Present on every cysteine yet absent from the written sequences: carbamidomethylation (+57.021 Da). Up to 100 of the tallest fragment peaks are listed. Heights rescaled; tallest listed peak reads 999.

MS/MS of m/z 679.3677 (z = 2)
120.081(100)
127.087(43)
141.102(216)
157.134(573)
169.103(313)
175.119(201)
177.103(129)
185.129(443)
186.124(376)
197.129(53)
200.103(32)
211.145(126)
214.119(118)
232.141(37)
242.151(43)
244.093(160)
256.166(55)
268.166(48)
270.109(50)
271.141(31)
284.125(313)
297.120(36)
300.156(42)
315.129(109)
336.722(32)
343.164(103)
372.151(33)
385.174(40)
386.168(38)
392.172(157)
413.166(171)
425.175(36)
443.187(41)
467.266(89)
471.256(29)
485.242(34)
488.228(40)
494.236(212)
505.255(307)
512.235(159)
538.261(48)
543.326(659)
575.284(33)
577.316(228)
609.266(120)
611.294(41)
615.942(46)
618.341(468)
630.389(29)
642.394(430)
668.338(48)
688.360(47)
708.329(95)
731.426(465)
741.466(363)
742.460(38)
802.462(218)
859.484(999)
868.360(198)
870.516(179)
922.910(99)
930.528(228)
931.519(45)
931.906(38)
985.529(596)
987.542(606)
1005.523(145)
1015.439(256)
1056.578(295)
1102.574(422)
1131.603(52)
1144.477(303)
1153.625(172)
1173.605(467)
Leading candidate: ALADGAGAIILCGR (confidence 0.99)
Formula: C57H100N18O18S | Monoisotopic mass: 1356.7184 Da | Share of listed intensity explained: 45% | Taxon: Brucella abortus | Residues whose order the peaks leave open: A1-L2
Ions assigned: 859.484 (y8); 987.542 (y10); 157.134 (a2); 618.341 (y5); 1173.605 (y12); 731.426 (y6); 185.129 (b2); 1102.574 (y11); 505.255 (y4); 930.528 (y9); 802.462 (y7); 175.119 (y1); 244.093 (int(ADG)); 392.172 (y3); 315.129 (int(ADGA)); 256.166 (b3); 538.261 (b7-H2O); 242.151 (int(GAI)); 300.156 (int(LAD)); 488.228 (y4-NH3); 232.141 (y2); 200.103 (int(AGA))
Further peaks fit a co-eluting peptide: NVEFCVDGFDR [z=2] - 214.119 (b2); 343.164 (b3); 494.236 (y4); 609.266 (y5); 708.329 (y6); 868.360 (y7); 1015.439 (y8); 1144.477 (y9)

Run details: Biological source: Brucella abortus. Sample conditions: strain: 104-M; material: cells. The peptides come from proteins digested with trypsin. Instrument of acquisition: Q Exactive.